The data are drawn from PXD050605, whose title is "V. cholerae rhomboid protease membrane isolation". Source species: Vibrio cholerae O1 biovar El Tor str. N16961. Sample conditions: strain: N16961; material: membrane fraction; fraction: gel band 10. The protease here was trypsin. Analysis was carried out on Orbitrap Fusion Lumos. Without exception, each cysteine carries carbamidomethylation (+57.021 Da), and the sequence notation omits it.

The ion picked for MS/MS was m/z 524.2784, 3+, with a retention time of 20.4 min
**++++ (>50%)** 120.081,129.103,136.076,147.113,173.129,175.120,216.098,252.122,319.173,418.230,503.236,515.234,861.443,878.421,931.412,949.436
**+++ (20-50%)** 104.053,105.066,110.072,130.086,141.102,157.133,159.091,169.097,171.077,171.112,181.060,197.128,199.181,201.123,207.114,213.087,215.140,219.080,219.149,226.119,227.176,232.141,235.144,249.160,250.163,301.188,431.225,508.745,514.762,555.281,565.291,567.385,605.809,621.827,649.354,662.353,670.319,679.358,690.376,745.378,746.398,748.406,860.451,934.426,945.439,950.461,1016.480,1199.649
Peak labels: 110.07 (imm. H) | 120.08 (imm. F) | 129.10 (y1-H2O) | 130.09 (y1-NH3) | 147.11 (y1) | 216.10 (b2) | 301.19 (a3) | 418.23 (y4) | 508.75 (y9^2+) | 565.29 (y10^2+) | 621.83 (y11^2+) | 670.32 (y6) | 945.44 (y8) | 1016.48 (y9)
Assignment: SQLLLAFQHDPSSK
Match probability: 0.99
Mods: none
Molecular formula: C70H111N19O22
Intensity explained: 26%
Bond coverage: 8 of 13
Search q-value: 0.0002
Protein match: Methyl-accepting chemotaxis protein (VC_1643, Q9KRJ7)
Position in protein: 112-125
Species: Vibrio cholerae
Observed mass: 1569.813 Da